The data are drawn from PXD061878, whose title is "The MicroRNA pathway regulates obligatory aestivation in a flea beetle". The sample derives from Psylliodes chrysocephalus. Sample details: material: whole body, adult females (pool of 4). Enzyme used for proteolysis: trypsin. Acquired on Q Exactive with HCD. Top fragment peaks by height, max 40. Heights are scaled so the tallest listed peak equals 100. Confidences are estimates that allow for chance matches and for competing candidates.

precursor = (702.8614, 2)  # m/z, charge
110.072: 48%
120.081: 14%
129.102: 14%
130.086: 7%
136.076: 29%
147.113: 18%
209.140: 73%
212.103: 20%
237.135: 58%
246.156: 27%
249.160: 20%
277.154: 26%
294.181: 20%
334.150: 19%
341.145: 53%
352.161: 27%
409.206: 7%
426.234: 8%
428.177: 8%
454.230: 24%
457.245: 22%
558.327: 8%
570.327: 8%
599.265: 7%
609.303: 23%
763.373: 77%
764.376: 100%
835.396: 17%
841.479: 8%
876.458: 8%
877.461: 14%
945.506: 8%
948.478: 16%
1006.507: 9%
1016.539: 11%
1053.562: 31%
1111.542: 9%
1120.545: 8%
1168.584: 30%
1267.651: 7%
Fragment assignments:
immonium H	110.07
immonium F	120.08
y1-H2O	129.10
y1-NH3	130.09
immonium Y	136.08
y1	147.11
a2	209.14
b2	237.14
y2-NH3	277.15
y2	294.18
b3-H2O	334.15
b3	352.16
y3	457.25
y4	570.33
b8	835.40
y7	841.48
b9	948.48
y9	1053.56
b10	1111.54
y10	1168.58
y11	1267.65
Best match: HVDPDTGLIYFK (high, 99%)
PTMs: none
Formula: C66H97N15O19
Share of listed intensity explained: 53%
Cleavages seen: 8 of 11
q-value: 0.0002
Neutral mass: 1403.708 Da